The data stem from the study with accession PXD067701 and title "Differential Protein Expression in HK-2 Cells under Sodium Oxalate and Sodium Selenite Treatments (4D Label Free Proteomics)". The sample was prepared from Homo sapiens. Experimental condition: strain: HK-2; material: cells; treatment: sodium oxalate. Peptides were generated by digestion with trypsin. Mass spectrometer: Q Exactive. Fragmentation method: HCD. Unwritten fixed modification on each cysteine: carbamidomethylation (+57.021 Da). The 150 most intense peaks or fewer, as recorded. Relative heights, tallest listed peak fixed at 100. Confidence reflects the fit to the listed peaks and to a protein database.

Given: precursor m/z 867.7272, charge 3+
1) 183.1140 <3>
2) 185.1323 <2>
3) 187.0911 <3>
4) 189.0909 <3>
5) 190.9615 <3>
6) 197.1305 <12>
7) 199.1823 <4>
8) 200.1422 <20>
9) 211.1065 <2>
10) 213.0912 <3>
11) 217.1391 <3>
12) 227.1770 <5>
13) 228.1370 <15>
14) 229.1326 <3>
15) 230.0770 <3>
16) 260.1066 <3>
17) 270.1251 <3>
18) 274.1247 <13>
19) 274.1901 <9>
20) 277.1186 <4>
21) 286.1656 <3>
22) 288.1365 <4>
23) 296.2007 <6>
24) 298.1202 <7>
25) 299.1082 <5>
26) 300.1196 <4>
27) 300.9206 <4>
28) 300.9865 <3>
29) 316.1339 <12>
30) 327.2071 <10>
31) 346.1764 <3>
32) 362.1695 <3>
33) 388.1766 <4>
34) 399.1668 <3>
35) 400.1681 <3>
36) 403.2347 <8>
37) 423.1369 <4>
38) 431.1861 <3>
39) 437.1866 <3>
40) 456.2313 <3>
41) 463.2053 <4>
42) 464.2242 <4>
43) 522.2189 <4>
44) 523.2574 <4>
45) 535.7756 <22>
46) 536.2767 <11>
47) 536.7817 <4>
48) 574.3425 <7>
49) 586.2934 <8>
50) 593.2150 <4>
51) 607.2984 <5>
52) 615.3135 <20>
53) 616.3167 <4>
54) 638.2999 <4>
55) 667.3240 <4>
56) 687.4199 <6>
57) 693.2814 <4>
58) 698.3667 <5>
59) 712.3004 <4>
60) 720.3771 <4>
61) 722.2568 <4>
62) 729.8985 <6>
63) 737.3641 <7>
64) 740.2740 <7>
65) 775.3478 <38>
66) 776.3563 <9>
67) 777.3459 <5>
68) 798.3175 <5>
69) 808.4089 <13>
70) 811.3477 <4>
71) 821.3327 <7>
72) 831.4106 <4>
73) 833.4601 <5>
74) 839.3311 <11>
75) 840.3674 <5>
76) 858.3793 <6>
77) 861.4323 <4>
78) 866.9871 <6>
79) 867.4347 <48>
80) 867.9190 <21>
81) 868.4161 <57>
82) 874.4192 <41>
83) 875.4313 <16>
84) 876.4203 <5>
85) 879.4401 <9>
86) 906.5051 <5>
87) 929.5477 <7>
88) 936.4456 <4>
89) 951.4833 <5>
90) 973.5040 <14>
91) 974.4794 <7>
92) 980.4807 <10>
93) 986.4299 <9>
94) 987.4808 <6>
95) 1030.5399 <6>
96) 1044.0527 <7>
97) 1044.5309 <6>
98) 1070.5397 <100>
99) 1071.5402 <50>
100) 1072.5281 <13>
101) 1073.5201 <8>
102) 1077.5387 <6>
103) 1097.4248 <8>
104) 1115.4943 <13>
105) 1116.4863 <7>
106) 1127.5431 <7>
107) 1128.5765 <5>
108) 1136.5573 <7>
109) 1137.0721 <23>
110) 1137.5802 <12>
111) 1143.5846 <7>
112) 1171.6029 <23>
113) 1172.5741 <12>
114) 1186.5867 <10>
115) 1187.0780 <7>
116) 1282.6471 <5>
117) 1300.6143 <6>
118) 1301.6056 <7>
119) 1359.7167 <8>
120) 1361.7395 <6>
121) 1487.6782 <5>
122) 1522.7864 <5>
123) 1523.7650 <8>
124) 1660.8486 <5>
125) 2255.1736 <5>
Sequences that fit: {"TSECDFVFEWETPVVCPDEVR": "highly likely, 90%"}
Mods: only the fixed ones
Mass error: +15.3 ppm
Share of listed intensity explained: 37%
Cleavages seen: 11 of 20
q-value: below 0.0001
From protein: Cation-independent mannose-6-phosphate receptor (IGF2R, P11717)
Protein positions: 1780-1800
Neutral mass: 2600.160 Da
Stretches of unproven order: T1-S2, E3-F6, F8-W10, P13-V14, P17-D18, V20-R21
Annotation:
y(2)	274.1901
y(3)	403.2347
y(5)	615.3135
y(6)	775.3478
y(6)++	388.1766
y(7)	874.4192
y(9)	1070.5397
y(9)++	535.7756
y(10)	1171.6029
y(10)++	586.2934
y(11)	1300.6143
b(2)	189.0909
b(6)	740.2740
b(7)	839.3311
b(3)-H2O	300.1196
b(6)-H2O	722.2568
b(7)-H2O	821.3327
b(9)-H2O	1097.4248
internal-PVV	296.2007
internal-CDF	423.1369
internal-PVVC	456.2313
internal-FEW	463.2053
internal-FVFE	523.2574
y(9)++ 13C	536.2767
y(9)++ 13C2	536.7817
y(5) 13C	616.3167
y(6) 13C	776.3563
y(9) 13C	1071.5402
Likely also present: NLVWNAGALHYSDEVEIIQGLTR, 3+, precursor 866.79. Ions: b(2) 228.1370, b(3) 327.2071, y(6) 687.4199, b(6) 698.3667, y(8) 929.5477, y(12) 1359.7167, y(13) 1522.7864